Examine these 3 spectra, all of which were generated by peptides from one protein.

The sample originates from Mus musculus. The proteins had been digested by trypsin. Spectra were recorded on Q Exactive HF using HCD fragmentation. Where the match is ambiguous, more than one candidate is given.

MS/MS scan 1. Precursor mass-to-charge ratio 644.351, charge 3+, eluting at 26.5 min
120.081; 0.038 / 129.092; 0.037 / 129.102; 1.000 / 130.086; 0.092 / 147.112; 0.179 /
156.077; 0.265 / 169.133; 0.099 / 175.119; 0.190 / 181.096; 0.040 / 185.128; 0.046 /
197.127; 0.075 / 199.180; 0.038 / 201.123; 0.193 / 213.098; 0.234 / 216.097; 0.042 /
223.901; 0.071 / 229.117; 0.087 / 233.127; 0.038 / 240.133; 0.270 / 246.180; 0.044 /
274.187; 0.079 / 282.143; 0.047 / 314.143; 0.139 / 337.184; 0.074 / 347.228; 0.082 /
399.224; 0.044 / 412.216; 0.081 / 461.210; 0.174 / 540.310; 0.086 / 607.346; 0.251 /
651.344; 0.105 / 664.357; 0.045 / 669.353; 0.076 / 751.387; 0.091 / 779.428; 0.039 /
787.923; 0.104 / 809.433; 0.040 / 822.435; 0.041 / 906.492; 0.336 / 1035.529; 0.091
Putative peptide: VEKPVSQKEPTTPYTVK
Conf.: 0.99
Peak annotations: 129.102 y(1)-H2O, 906.492 y(8), 607.346 y(5), 201.123 a(2), 147.112 y(1), 787.923 y(14)^2, 130.086 y(1)-NH3, 1035.529 y(9), 229.117 b(2), 540.310 int PVSQK, 347.228 y(3), 412.216 int PVSQ, 669.353 int PVSQKE, 246.180 y(2), 809.433 y(7)

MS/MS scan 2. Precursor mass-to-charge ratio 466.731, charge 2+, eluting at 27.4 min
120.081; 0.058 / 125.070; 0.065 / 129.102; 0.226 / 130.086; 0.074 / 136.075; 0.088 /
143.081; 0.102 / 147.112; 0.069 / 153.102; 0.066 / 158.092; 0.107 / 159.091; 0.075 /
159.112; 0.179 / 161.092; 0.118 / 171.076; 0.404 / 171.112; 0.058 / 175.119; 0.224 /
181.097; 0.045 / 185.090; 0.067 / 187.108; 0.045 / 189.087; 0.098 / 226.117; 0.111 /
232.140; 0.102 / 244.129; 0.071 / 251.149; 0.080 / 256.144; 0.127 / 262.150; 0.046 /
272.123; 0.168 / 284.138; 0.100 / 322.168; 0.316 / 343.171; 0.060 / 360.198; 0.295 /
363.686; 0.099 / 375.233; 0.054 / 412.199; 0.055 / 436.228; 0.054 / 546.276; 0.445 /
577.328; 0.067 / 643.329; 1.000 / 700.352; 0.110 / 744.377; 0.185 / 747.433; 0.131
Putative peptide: STTPWQGR
Conf.: 0.99
Peak annotations: 643.329 y(5), 546.276 y(4), 171.076 b(2)-H2O, 322.168 y(5)^2, 360.198 y(3), 175.119 y(1), 744.377 y(6), 272.123 b(3)-H2O, 256.144 int PW-CO, 161.092 a(2), 158.092 y(1)-NH3, 232.140 y(2), 284.138 int PW, 363.686 y(6)-H2O^2, 189.087 b(2), 159.091 imm W, 343.171 y(3)-NH3, 412.199 int PWQ

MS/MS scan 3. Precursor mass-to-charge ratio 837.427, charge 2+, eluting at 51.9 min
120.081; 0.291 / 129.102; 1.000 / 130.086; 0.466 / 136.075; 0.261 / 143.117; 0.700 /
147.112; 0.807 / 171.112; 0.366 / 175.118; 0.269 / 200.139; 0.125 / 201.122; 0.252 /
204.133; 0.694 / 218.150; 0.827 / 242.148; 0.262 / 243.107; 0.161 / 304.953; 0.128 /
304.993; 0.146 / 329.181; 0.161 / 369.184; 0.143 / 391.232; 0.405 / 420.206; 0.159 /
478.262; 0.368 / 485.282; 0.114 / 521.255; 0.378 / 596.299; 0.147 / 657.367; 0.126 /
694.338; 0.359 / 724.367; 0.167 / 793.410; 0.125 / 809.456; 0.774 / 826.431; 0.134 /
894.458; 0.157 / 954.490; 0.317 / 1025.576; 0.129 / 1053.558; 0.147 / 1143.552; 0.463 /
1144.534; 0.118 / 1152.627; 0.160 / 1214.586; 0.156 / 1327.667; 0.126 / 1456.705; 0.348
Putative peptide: RTQVATWANDALEAK
Conf.: 0.99
Peak annotations: 129.102 y(1)-H2O, 218.150 y(2), 147.112 y(1), 130.086 y(1)-NH3, 1143.552 b(10), 1456.705 b(13), 201.122 y(2)-NH3, 329.181 y(3)-H2O, 1214.586 b(11), 369.184 b(3)-NH3, 1327.667 b(12), 657.367 b(6), 200.139 y(2)-H2O, 485.282 b(4)

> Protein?
Probable RNA-binding protein 19 (Rbm19, Q8R3C6).

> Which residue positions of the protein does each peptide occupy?
RTQVATWANDALEAK (142-156), VEKPVSQKEPTTPYTVK (280-296), STTPWQGR (378-385).

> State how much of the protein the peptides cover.
40 of 952 residues, which is 4%.